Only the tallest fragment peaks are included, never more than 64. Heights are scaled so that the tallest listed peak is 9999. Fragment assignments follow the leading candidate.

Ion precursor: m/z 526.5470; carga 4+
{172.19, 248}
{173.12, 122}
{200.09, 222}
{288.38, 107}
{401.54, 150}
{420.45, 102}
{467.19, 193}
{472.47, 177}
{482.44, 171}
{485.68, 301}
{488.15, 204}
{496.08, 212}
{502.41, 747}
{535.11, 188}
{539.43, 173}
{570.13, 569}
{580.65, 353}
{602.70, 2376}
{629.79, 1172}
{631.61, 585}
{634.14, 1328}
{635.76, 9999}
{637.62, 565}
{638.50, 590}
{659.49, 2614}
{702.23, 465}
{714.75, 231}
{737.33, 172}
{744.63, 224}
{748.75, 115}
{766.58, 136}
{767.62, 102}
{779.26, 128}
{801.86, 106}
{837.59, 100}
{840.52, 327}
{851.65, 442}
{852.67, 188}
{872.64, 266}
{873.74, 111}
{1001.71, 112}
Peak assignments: 502.41 is y4; 631.61 is y5 +E; 744.63 is y6 +L; 872.64 is y8 +GA; 1001.71 is y9 +E; 570.13 is y10²⁺ +H; 634.14 is y11²⁺ +K; 602.70 is y16³⁺; 635.76 is y17³⁺ +V; 659.49 is y18³⁺ +A; 200.09 is b2 +[+57.0215]-AA; 172.19 is a2; 629.79 is y17-H2O³⁺ or y17-NH3³⁺; 873.74 is y8 M+1
Match: [+57.0215]-AAVGRPLDKHEGALETLLR [0.70]; AAVGRPLD[+57.0215]KHEGALETLLR [0.10]
Localization is not certain.

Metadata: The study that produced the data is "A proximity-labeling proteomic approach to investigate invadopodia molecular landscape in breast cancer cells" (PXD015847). The origin of the sample is Homo sapiens. Recorded for this sample: strain: MDA-MB-231; material: cells; extract: avidin pulldown of biotinylated proteins. Peptides were produced with trypsin as the protease. Instrument used: LTQ Orbitrap Velos. MS2 resolution: low (0.5 m/z tolerance).